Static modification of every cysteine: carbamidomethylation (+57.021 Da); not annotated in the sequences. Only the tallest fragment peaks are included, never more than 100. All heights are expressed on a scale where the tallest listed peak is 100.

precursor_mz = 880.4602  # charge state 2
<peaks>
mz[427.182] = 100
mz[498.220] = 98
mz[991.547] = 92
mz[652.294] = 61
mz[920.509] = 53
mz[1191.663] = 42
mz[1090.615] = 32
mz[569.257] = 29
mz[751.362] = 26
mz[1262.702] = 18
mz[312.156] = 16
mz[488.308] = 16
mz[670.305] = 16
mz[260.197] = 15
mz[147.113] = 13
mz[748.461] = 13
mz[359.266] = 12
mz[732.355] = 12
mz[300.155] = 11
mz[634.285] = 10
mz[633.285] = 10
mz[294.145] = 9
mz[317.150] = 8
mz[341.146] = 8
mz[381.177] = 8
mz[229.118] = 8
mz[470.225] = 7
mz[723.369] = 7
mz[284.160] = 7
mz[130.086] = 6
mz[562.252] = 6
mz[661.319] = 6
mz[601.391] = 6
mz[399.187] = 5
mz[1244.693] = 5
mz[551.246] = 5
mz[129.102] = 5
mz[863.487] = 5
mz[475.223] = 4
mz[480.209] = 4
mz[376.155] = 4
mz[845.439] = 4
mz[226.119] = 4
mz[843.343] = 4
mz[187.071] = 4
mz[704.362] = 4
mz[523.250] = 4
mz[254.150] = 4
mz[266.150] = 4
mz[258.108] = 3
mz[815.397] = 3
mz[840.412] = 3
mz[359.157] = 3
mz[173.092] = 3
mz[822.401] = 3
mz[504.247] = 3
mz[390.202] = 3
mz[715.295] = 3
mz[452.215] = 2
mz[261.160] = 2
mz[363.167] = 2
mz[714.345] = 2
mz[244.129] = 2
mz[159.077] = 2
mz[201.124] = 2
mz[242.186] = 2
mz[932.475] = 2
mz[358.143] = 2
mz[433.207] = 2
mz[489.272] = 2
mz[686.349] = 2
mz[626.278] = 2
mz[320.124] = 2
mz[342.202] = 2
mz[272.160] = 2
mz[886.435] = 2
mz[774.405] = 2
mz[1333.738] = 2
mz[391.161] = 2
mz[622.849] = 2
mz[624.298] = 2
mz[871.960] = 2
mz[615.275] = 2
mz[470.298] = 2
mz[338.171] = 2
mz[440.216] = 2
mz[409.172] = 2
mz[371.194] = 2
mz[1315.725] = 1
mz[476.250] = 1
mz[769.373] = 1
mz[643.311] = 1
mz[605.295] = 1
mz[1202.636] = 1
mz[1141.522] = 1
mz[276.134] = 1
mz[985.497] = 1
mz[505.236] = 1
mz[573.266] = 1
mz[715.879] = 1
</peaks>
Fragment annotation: {"y1-H2O+": 129.10, "y1-NH3+": 130.09, "y1+": 147.11, "int. DA-CO": 159.08, "int. AT": 173.09, "int. DA": 187.07, "int. SI": 201.12, "int. AAT-H2O": 226.12, "int. ID": 229.12, "y2-H2O+": 242.19, "int. AAT": 244.13, "int. ATV-H2O": 254.15, "int. DAA": 258.11, "y2+": 260.20, "int. FL": 261.16, "int. ATV": 272.16, "a3+": 284.16, "b3-H2O+": 294.15, "int. IDA": 300.16, "b3+": 312.16, "int. GDF": 320.12, "int. LEV": 342.20, "int. DAAT": 359.16, "y3+": 359.27, "int. IDAA": 371.19, "int. FLE": 390.20, "int. AGDF": 391.16, "a4+": 399.19, "b4-H2O+": 409.17, "b4+": 427.18, "int. GDFL": 433.21, "a5+": 470.23, "y4-H2O+": 470.30, "b5-H2O+": 480.21, "y4+": 488.31, "int. FLEV": 489.27, "b5+": 498.22, "b6-H2O+": 551.25, "b6+": 569.26, "y5+": 601.39, "y12-H2O++": 622.85, "b7-H2O+": 652.29, "b7+": 670.31, "y14-H2O++": 715.88, "y6+": 748.46, "b8-H2O+": 751.36, "b8+": 769.37, "b9-H2O+": 822.40, "b9+": 840.41, "y7+": 863.49, "y8+": 920.51, "y9+": 991.55, "y10+": 1090.62, "b12-H2O+": 1141.52, "y11+": 1191.66, "y12-H2O+": 1244.69, "y12+": 1262.70, "y13-H2O+": 1315.73, "y13+": 1333.74}
Hits:
- [Gln->pyro-Glu]-QSIDAATVAGDFLEVLK 99%
Modified residues: cyclisation to pyroglutamate on the N-terminus
Calculated monoisotopic mass: 1758.9040 Da
Error: +1.1 ppm
Explained intensity: 84%
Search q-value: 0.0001
Source protein: Sll0887 protein (sll0887, Q55361)
Location: 400-416
Taxon: Synechocystis sp.
Residues whose order the peaks leave open: Q1-I3

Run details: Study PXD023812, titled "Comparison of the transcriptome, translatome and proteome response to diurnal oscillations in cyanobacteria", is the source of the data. The sample under study is from Synechocystis sp. PCC 6803 substr. GT-I. Sample conditions: strain: PCC 6803 substrain GT-I; material: cells; medium: BG-11; setting: turbidostat photobioreactor, artificial day-night light regime, 7% CO2. Protease: trypsin. Instrument used: Q Exactive HF. Fragmentation used: HCD.